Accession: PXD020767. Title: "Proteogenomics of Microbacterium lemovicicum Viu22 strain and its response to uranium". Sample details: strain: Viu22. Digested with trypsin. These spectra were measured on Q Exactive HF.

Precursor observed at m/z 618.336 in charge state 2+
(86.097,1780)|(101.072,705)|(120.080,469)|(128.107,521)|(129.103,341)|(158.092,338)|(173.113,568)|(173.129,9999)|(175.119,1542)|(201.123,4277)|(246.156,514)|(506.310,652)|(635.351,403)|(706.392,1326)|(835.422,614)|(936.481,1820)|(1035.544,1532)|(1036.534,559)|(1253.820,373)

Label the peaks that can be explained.
y1 175.119, y2 246.156, y4 506.310, y5 635.351, y6 706.392, y7 835.422, y8 936.481, y9 1035.544, b2 201.123, y1-NH3 158.092, a2 173.129, immonium L/I 86.097, immonium F 120.080

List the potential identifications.
TVVTEAEFLAR (prob. 0.99)

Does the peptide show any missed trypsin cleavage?
Missed cleavages: none.

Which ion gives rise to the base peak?
The identity of the m/z 173.129 peak is a2: the first 2 residues (TV), charge 1+, minus CO.

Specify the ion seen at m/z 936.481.
m/z 936.481 is identified as y8, representing the last 8 residues (TEAEFLAR), charge 1+.

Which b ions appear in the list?
b2.